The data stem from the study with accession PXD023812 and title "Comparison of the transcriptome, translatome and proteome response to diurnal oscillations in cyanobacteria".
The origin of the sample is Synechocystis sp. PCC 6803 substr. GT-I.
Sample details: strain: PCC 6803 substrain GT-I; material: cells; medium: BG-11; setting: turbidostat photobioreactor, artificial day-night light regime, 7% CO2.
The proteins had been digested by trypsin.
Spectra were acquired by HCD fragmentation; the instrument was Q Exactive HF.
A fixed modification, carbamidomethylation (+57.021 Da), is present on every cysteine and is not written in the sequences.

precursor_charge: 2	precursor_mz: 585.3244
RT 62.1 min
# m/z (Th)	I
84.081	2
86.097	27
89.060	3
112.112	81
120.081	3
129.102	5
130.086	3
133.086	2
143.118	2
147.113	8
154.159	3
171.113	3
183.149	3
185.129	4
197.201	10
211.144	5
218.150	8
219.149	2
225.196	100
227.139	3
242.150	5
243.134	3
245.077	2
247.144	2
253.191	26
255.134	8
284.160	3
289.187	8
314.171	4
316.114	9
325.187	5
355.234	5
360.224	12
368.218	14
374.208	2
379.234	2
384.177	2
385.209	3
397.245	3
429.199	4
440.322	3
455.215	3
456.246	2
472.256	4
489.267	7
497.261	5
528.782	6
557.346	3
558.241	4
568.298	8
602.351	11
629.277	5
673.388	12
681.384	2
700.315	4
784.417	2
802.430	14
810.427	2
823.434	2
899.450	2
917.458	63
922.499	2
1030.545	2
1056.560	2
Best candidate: [Delta:H(2)C(2)]-ILDEALEAAAK
Probability correct: 0.70
Observed mass: 1168.634 Da
Peak annotations:
* 84.081 = imm K-NH3
* 86.097 = imm L/I
* 112.112 = a1
* 129.102 = y1-H2O
* 130.086 = y1-NH3
* 147.113 = y1
* 185.129 = internal AL
* 218.150 = y2
* 225.196 = a2
* 243.134 = internal LE
* 245.077 = internal DE
* 253.191 = b2
* 289.187 = y3
* 314.171 = internal EAL
* 316.114 = internal DEA
* 360.224 = y4
* 368.218 = b3
* 385.209 = internal ALEA
* 429.199 = internal LDEA
* 489.267 = y5
* 497.261 = b4
* 568.298 = b5
* 602.351 = y6
* 673.388 = y7
* 681.384 = b6
* 784.417 = y8-H2O
* 802.430 = y8
* 810.427 = b7
* 899.450 = y9-H2O
* 917.458 = y9
* 1030.545 = y10